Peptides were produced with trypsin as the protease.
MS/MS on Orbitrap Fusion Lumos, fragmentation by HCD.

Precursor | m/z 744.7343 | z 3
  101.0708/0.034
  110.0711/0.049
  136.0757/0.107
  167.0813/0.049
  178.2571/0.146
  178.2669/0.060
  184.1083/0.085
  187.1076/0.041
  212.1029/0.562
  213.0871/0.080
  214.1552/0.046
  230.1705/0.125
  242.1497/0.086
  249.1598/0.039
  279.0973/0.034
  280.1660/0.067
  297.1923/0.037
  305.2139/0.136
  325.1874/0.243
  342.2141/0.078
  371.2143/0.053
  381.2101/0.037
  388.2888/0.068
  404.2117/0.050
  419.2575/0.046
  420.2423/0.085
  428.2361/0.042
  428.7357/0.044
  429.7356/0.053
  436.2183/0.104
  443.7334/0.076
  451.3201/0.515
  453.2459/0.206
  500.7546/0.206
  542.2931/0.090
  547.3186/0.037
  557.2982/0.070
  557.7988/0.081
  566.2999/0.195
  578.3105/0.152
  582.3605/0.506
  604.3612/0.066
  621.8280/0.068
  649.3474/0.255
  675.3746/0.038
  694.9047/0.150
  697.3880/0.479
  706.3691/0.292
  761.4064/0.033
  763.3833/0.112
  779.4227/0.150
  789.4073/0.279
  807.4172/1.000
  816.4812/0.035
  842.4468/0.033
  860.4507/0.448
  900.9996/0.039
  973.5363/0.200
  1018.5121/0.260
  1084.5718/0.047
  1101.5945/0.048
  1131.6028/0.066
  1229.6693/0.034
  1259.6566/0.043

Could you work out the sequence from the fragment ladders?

The precursor is at m/z 744.7343, its charge is 3+, and its neutral mass is 2231.181 Da.

y-ion ladder, read starting at the C-terminus, from H2O plus a proton (19.018):
y1 451.3201: +432.3023 = K(+304.21)
y2 582.3605: +131.0404 = M
y3 697.3880: +115.0275 = D
y4 860.4507: +163.0627 = Y
y5 973.5363: +113.0856 = L/I
y6 1101.5945: +128.0582 = Q
Spacing between the final y ion and MH+: 1130.59 = a gap that this step does not resolve

b fragments, read from the N-terminus, starting with one proton (1.007):
b1 420.2423: +419.2350 = D with the terminal +304.21
b3 578.3105: +158.0682 = a gap consistent with A + S, or G + T
b4 649.3474: +71.0369 = A
b5 706.3691: +57.0217 = G
b6 807.4172: +101.0481 = T
b8 1018.5121: +211.0949 = a gap consistent with N + P
b9 1131.6028: +113.0907 = L/I
b10 1259.6566: +128.0538 = Q

From these steps alone: [TMTpro]-D{158.0682}AGT{211.0949}LQLYDMK[TMTpro]. Each L may be isoleucine.

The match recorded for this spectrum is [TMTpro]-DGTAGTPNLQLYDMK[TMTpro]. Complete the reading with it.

158.0682: GT, 158.069 by calculation
211.0949: PN, 211.096 by calculation
The peptide's calculated mass is 2231.175 Da.

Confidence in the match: 99%
Interpreted peaks:
- imm. Q, 101.0708
- imm. Y, 136.0757
- internal PN-CO, 184.1083
- internal PN, 212.1029
- internal LQ-CO, 214.1552
- internal LQ, 242.1497
- internal YD, 279.0973
- whole tag, 305.2139
- internal PNL, 325.1874
- b1, 420.2423
- y1, 451.3201
- internal PNLQ, 453.2459
- y6-H2O++, 542.2931
- b3, 578.3105
- y2, 582.3605
- b4, 649.3474
- y3, 697.3880
- b5, 706.3691
- a6, 779.4227
- b6-H2O, 789.4073
- b6, 807.4172
- y4-H2O, 842.4468
- y4, 860.4507
- y5, 973.5363
- b8, 1018.5121
- y6-NH3, 1084.5718
- y6, 1101.5945
- b9, 1131.6028
- b10, 1259.6566